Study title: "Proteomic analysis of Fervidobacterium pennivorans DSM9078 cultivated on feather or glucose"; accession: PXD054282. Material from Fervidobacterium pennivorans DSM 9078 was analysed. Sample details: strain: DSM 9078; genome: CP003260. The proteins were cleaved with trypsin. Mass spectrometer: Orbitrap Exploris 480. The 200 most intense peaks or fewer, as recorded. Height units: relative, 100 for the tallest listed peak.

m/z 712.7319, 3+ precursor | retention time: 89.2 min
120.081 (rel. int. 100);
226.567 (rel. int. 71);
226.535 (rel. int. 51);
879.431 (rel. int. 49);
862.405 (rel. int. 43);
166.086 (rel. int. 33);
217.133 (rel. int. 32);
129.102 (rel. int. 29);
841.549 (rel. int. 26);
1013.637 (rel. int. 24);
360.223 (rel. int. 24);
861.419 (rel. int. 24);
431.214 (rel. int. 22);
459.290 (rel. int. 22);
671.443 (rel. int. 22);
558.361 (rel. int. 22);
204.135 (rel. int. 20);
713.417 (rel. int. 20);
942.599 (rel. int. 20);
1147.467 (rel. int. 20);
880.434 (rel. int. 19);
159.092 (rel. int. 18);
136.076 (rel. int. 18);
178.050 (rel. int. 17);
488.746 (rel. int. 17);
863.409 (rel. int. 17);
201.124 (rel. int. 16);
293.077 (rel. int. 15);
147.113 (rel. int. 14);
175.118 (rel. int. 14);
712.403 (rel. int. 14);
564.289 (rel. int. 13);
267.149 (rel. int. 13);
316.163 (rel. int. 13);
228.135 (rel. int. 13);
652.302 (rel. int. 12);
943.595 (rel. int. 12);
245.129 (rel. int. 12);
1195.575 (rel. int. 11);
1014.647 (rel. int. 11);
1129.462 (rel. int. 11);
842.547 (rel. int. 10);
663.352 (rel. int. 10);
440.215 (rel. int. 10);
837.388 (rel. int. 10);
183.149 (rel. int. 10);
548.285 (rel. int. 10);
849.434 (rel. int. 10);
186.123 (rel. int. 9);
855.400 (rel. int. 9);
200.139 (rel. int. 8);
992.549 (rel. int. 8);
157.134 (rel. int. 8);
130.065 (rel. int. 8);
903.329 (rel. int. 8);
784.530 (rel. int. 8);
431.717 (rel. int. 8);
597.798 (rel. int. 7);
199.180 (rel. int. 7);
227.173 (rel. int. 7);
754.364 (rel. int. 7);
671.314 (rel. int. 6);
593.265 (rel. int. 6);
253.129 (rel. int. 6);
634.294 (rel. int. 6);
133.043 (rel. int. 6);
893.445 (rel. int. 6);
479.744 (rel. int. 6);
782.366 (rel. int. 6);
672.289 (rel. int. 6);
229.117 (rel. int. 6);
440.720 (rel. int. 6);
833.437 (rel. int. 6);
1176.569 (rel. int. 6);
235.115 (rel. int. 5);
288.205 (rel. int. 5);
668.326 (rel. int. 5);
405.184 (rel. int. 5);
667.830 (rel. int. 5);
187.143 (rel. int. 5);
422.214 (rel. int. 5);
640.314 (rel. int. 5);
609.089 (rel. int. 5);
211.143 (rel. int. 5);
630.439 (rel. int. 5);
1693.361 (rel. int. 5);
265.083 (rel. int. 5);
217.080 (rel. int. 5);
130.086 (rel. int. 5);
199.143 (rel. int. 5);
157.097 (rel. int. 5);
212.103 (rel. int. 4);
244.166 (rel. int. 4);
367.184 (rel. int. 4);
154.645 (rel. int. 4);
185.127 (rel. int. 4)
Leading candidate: QVGHAGTLDPFATGLLVVGVGK (almost certain)
Modified residues: none
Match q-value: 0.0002
Protein's organism: Fervidobacterium pennivorans
Peaks accounted for: 120.081 immonium F, 129.102 y_1-H2O, 130.086 y_1-NH3, 147.113 y_1, 157.097 int VG, 186.123 y_2-H2O, 199.143 int VV, 199.180 int LL-CO, 200.139 a_2, 201.124 int LD-CO, 204.135 y_2, 217.133 int PF-CO, 227.173 int LL, 228.135 b_2, 229.117 int LD, 245.129 int PF, 316.163 int PFA, 360.223 y_4, 405.184 b_4-NH3, 422.214 b_4, 431.214 b_9-H2O 2+, 431.717 b_9-H2O 2+ isotope, 440.215 b_9 2+, 440.720 b_9 2+ isotope, 459.290 y_5, 479.744 b_10-H2O 2+, 488.746 b_10 2+, 558.361 y_6, 597.798 b_12 2+, 634.294 b_7-NH3, 667.830 b_14-H2O 2+, 668.326 b_14-NH3 2+, 671.443 y_7, 784.530 y_8, 841.549 y_9, 842.547 y_9 isotope, 861.419 b_9-H2O, 862.405 b_9-NH3, 863.409 b_9-NH3 isotope, 879.431 b_9, 880.434 b_9 isotope, 942.599 y_10, 943.595 y_10 isotope, 1013.637 y_11, 1014.647 y_11 isotope, 1176.569 b_12-H2O